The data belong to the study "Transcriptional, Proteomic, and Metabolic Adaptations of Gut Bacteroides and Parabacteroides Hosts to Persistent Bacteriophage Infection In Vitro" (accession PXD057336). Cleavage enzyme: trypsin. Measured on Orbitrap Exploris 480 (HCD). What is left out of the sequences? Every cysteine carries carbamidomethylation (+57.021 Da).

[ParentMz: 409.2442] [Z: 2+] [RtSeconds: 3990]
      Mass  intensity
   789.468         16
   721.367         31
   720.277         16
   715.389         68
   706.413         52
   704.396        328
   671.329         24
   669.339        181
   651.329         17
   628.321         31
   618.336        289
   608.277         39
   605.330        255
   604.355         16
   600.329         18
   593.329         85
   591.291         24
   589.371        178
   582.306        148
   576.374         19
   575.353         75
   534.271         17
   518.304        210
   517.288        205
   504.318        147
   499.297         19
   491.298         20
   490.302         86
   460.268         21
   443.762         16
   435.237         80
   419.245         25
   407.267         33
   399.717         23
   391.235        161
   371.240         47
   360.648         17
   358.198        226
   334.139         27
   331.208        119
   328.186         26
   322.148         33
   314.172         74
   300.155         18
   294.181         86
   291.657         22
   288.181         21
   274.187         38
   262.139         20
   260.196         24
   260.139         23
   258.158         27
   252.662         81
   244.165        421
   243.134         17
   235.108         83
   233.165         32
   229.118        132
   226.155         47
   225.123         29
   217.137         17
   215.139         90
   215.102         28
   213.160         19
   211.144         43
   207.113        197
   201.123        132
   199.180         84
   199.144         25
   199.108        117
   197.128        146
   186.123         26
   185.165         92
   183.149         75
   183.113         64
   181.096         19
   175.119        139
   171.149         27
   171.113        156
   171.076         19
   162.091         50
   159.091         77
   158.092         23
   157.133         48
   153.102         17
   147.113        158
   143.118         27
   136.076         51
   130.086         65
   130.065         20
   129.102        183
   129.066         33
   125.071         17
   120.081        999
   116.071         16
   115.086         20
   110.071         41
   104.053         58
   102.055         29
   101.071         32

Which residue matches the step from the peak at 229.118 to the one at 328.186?
A residue mass of 99.068, that of valine (V), matches the observed gap of 99.068.

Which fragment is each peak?
147.113,y(1) +K
244.165,y(2) +P
391.235,y(3) +F
490.302,y(4) +V
589.371,y(5) +V
704.396,y(6) +D
229.118,b(2) +LD
328.186,b(3) +V
129.102,y(1)-H2O
130.086,y(1)-NH3
226.155,y(2)-H2O
201.123,a(2)
314.172,DVV internal
120.081,immonium F

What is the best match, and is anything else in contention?
LDVVFPK, 99%

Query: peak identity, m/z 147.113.
The ion observed at m/z 147.113 is y(1). It represents the last residue (K), charge 1+.